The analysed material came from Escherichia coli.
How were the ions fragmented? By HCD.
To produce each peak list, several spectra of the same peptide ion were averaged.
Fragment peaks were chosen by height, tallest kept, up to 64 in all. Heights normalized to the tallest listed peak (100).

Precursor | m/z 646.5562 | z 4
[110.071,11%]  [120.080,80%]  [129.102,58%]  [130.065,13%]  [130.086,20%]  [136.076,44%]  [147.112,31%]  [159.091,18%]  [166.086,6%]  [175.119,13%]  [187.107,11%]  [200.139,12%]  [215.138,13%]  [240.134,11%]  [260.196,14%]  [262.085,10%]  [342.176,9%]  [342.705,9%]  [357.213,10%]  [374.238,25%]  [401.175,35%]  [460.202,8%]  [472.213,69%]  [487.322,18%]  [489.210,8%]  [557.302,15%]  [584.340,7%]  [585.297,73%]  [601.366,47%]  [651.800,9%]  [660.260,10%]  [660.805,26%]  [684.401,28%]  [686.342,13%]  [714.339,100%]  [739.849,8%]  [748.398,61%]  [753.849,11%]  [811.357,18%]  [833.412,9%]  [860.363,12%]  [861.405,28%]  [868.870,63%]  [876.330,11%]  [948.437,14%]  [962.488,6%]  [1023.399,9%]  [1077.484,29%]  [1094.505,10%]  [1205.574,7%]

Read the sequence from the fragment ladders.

The precursor's neutral mass is 2582.196 Da, given m/z 646.5562 and charge 4+.

y series, read from the C-terminus, beginning at water plus a proton (19.018):
y1 147.112: +128.094 = K
y2 260.196: +113.084 = L/I
y3 374.238: +114.042 = N
y4 487.322: +113.084 = L/I
y5 601.366: +114.044 = N
y6 748.398: +147.032 = M(+15.99)
y8 962.488: +214.090 = a gap consistent with D + V
From the final y ion to the whole peptide (MH+): 1620.71 = a stretch of undetermined residues

b ladder, starting at 1.007 for a proton, read from the N-terminus:
b? 401.175: +400.168 = a stretch of undetermined residues
b? 472.213: +71.038 = A
b? 585.297: +113.084 = L/I
b? 714.339: +129.042 = E
b? 861.405: +147.066 = F
b? 948.437: +87.032 = S
b? 1077.484: +129.047 = E
b? 1205.574: +128.090 = K

Joining the ladders at b 1205.574 and y 962.488: 416.15 = a stretch of undetermined residues

Combined: [400.168]ALEFSEK[416.15][214.090]M[+15.9949]NLNLK. These steps give only the mass of each gap. Each L may be isoleucine.

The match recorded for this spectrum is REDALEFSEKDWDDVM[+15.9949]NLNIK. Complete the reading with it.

RED weighs 400.171, for the gap of 400.168.
DWD weighs 416.133, for the gap of 416.15.
DV weighs 214.095, for the gap of 214.090.
The peptide's calculated mass is 2582.196 Da.

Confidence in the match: 0.99
Annotated peaks: b(6) 714.34, imm F 120.08, b(5) 585.30, b(4) 472.21, b(14)^2+ 868.87, y(6) 748.40, y(1)-H2O 129.10, y(5) 601.37, b(3) 401.18, y(1) 147.11, b(9) 1077.48, y(6)-CH4SO 684.40, b(7) 861.41, b(11)^2+ 660.81, y(3) 374.24, y(1)-NH3 130.09, b(13)^2+ 811.36, y(4) 487.32, imm W 159.09, a(5) 557.30, y(2) 260.20, b(8) 948.44, a(6) 686.34, b(14)-NH3^2+ 860.36, b(12)^2+ 753.85, y(3)-NH3 357.21, internal-M[+15.9949]N 262.09, a(7) 833.41, b(11)-H2O^2+ 651.80, internal-NLN 342.18, internal-M[+15.9949]NLN 489.21, internal-SEKD 460.20, b(10) 1205.57, y(5)-NH3 584.34, y(8) 962.49